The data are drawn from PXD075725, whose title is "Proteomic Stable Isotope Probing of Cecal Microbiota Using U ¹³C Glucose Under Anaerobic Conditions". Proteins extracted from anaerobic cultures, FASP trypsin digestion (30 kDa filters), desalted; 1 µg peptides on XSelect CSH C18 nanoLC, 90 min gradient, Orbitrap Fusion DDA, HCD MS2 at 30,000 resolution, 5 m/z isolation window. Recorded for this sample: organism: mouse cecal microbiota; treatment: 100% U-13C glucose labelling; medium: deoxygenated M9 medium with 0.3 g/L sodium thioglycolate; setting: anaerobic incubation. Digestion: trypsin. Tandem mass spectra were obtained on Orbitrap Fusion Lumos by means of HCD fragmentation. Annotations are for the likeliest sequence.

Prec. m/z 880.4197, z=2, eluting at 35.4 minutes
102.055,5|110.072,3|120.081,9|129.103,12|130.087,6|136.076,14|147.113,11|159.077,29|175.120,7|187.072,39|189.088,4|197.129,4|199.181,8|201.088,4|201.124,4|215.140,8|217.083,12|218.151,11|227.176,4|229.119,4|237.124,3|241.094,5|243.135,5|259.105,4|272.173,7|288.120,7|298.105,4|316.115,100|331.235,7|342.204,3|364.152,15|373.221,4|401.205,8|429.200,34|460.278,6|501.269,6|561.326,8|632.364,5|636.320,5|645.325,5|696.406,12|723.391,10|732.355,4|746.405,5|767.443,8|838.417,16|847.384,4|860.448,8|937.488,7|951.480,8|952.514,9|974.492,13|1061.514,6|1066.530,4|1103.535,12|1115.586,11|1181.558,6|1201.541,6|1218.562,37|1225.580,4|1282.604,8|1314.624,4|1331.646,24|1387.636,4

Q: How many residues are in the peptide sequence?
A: 16 residues.

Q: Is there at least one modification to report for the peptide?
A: No reportable modification.

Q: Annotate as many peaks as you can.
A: b3 = 316.115; b2 = 187.072; y11 = 1218.562; b4 = 429.200; a2 = 159.077; y12 = 1331.646; y9 = 974.492; y1-H2O = 129.103; y10 = 1103.535; y1 = 147.113; y2 = 218.151; a4 = 401.205; y5 = 561.326; int. EI-CO = 215.140; y8 = 860.448; int. II-CO = 199.181; a3 = 288.120; y3 = 331.235; y11-NH3 = 1201.541; y1-NH3 = 130.087; y4 = 460.278; int. EI = 243.135; y6 = 632.364; y7 = 746.405; E immonium = 102.055; int. ID = 229.119; int. II = 227.176; b3-H2O = 298.105; y12-NH3 = 1314.624; y2-NH3 = 201.124; int. AE = 201.088; int. IID = 342.204

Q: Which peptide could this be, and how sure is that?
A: DAEIIDENNNATELAK
Confidence in the match: confident, 99%

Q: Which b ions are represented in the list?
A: b2, b3 and b4.